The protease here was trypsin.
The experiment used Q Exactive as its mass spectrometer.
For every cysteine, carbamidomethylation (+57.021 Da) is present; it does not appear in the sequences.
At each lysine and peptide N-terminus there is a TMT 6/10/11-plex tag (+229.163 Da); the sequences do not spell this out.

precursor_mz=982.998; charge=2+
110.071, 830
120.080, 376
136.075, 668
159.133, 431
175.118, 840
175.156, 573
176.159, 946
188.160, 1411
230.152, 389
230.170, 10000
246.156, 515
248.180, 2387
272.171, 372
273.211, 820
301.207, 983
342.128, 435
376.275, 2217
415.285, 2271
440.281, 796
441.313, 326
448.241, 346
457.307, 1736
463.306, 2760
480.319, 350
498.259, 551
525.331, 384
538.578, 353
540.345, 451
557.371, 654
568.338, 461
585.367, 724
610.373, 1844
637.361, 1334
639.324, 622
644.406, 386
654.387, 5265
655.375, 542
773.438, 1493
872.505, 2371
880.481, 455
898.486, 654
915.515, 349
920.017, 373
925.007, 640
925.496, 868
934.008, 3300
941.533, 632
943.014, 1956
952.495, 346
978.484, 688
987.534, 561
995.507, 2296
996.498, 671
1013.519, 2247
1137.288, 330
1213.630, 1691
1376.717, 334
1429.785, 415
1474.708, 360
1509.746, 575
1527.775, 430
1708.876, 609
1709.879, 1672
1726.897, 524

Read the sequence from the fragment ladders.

The precursor at m/z 982.998, charge 2+, has a neutral mass of 1963.981 Da.

y ladder from the C-terminus, baseline water + proton = 19.018:
y1 376.275: +357.257 = K(+229.16)
y2 463.306: +87.031 = S
y3 610.373: +147.067 = F
y4 773.438: +163.065 = Y
y5 872.505: +99.067 = V
y6 987.534: +115.029 = D
y8 1213.630: +226.096 = a gap that could be E + P
From: last y ion; to: whole peptide (MH+); difference: 751.36 = an unassigned stretch

From the N-terminus, the b series, with one proton (1.007) as its origin:
b1 301.207: +300.200 = A with the terminal +229.16
b2 457.307: +156.100 = R
b3 585.367: +128.060 = Q

The complement of y 1213.630 lies 167.00 from b 585.367: S(+79.97)

These singly charged ions give only part of the sequence: ARQS[+79.9663][226.096 Da]DVYFSK.

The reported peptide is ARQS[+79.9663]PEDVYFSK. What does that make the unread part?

Gap 226.096 -> PE (226.095)
Its calculated mass is 1963.981 Da, and the precursor gives 1963.981.

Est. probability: 0.99
Marked peaks: imm F = 120.080 | imm Y = 136.075 | whole tag = 230.170 | a1 = 273.211 | b1 = 301.207 | int(PED) = 342.128 | y1 = 376.275 | b2-17 = 440.281 | b2 = 457.307 | y2 = 463.306 | b7-98^2 = 498.259 | a3 = 557.371 | b3-17 = 568.338 | b3 = 585.367 | y3 = 610.373 | b4-98 = 654.387 | y4 = 773.438 | y5 = 872.505 | b6-98 = 880.481 | prec-98^2 = 934.008 | y6 = 987.534 | b7-98 = 995.507 | y8 = 1213.630